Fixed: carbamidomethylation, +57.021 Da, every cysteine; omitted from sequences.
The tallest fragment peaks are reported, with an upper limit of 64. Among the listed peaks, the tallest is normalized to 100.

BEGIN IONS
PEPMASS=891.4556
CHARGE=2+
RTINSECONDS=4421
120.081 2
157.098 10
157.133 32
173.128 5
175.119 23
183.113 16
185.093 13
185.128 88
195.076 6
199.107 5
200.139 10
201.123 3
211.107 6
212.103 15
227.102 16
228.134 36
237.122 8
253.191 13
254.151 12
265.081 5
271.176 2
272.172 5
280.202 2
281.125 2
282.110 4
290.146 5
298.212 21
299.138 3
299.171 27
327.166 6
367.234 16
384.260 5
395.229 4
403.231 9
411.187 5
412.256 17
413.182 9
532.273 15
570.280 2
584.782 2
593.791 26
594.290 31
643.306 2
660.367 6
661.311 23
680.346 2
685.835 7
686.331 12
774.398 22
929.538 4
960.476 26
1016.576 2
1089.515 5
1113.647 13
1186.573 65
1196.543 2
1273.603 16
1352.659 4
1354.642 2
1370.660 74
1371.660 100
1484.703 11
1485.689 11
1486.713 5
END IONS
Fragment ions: int. PS-CO (157.098); a2 (157.133); y1 (175.119); int. PS (185.093); b2 (185.128); int. PE-CO (199.107); int. LN-CO (200.139); int. NP (212.103); int. PE (227.102); int. LN (228.134); b3-H2O (280.202); int. NPS-H2O (281.125); y2 (290.146); b3 (298.212); int. NPS (299.138); int. ALN (299.171); a4 (384.260); b4-NH3 (395.229); y3 (403.231); int. PSPE (411.187); b4 (412.256); int. PEW (413.182); y4 (532.273); y9-H2O^2 (584.782); y9^2 (593.791); y9^2+i (594.290); y5-H2O (643.306); y5 (661.311); y11^2 (685.835); y11^2+i (686.331); y6 (774.398); y7 (960.476); y8 (1089.515); y9 (1186.573); y10 (1273.603); y11-H2O (1352.659); y11 (1370.660); y11+i (1371.660); y12 (1484.703); y12+i (1485.689); y12+2i (1486.713)
Shortlist:
  IALNPSPEWIEELDR: very strong, 99%
Modifications: none
Molecular formula: C80H124N20O26
Theoretical neutral mass: 1780.8996 Da
Precursor mass error: -1.6 ppm
Backbone bonds with an ion: 13 of 14
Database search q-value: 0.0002
Residues the ladder does not order: I1-A2

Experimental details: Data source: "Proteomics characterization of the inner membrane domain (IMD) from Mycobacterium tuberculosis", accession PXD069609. The sample is from Mycobacterium tuberculosis TBR27. Recorded for this sample: material: inner membrane domain fraction; medium: Middlebrook 7H9 with OADC. The enzyme used for digestion was trypsin. The peptides were measured on Q Exactive.